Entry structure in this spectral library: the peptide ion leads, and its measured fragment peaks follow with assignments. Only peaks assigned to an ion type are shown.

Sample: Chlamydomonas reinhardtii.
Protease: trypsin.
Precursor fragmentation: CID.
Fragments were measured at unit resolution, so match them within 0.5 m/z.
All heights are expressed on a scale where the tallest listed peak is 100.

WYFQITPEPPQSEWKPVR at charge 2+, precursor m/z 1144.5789
371.26 3 y3
497.26 2 b3
612.43 4 y10(2+)
625.31 4 b4
685.42 4 y5
710.41 3 a5
721.36 3 b5-NH3
725.53 3 y12(2+)
738.40 6 b5
821.46 6 b6-H2O
839.47 6 b6
896.61 4 y15(2+)
901.57 4 y7
970.18 11 y16(2+)
1029.67 3 y8
1047.57 4 b8-H2O
1051.77 3 y17(2+)
1065.62 8 b8
1066.65 2 b8 M+1
1126.64 16 y9
1127.64 8 y9 M+1
1223.72 61 y10
1224.69 23 y10 M+1
1352.75 5 y11
1353.76 2 y11 M+1
1431.82 3 y12-H2O
1449.82 100 y12
1450.80 42 y12 M+1
1550.83 53 y13
1551.79 26 y13 M+1
1603.76 3 b13
1604.76 2 b13 M+1
1663.91 11 y14
1664.85 5 y14 M+1
1917.95 6 b15
1918.99 2 b15 M+1
Probability correct: 99%

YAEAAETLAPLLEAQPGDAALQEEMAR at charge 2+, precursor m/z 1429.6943
763.45 5 y6
831.47 8 b8-H2O
832.53 3 b8-H2O M+1
849.44 5 b8
876.49 6 y7
902.47 14 b9-H2O
903.56 5 b9-H2O M+1
920.47 13 b9
947.51 5 y8
948.60 2 y8 M+1
1018.59 10 y9
1019.61 4 y9 M+1
1190.65 3 y11
1225.69 4 b12-H2O
1243.81 3 b12
1287.69 87 y12
1288.68 49 y12 M+1
1354.76 4 b13-H2O
1372.77 4 b13
1373.76 3 b13 M+1
1397.69 3 y13-H2O
1398.67 14 y13-NH3
1399.65 9 y13-NH3 M+1
1415.74 6 y13
1416.74 3 y13 M+1
1443.76 2 b14
1486.77 21 y14
1487.74 11 y14 M+1
1553.83 6 b15-H2O
1571.86 15 b15
1572.84 14 b15 M+1
1597.77 2 y15-H2O
1615.79 23 y15
1616.75 16 y15 M+1
1728.83 11 y16
1729.86 10 y16 M+1
1842.00 3 y17
1842.97 2 y17 M+1
1921.00 4 y18-H2O
1939.03 100 y18
1940.01 83 y18 M+1
1983.11 2 b20
Probability correct: 99%

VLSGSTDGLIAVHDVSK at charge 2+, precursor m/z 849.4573
448.26 24 y4
585.34 72 y5
586.35 23 y5 M+1
660.34 25 b7
684.44 42 y6
685.45 17 y6 M+1
743.39 82 y15(2+)
755.43 100 y7
756.46 39 y7 M+1
800.24 26 y16(2+)
812.47 18 b9-H2O
830.32 23 b9
840.60 51 prec-H2O(2+)
868.53 57 y8
869.48 26 y8 M+1
925.52 15 b10-H2O
943.56 17 b10
981.61 15 y9
1014.60 17 b11
1038.63 82 y10
1039.62 50 y10 M+1
1113.67 19 b12
1153.65 35 y11
1154.63 21 y11 M+1
1250.70 22 b13
1251.70 15 b13 M+1
1254.70 24 y12
1255.72 15 y12 M+1
1464.74 22 b15
1465.71 16 b15 M+1
1485.77 24 y15
1486.77 21 y15 M+1
Probability correct: 99%

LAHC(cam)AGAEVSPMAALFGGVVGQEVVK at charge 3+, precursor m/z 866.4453
474.39 11 y4
602.48 18 y5
659.50 68 y6
660.52 19 y6 M+1
684.11 10 b14(2+)
740.64 19 b15(2+)
758.54 45 y7
759.54 15 y7 M+1
833.66 21 b17-H2O(2+)
842.42 20 b17(2+)
911.75 16 b19-H2O(2+)
914.63 30 y9
915.69 15 y9 M+1
920.53 40 b19(2+)
961.28 13 b20-H2O(2+)
970.28 100 b20(2+)
998.79 34 b21(2+)
1062.90 34 b22(2+)
1118.70 27 y11
1119.61 18 y11 M+1
1127.35 28 b23(2+)
1176.88 49 b24(2+)
1226.39 98 b25(2+)
Probability correct: 99%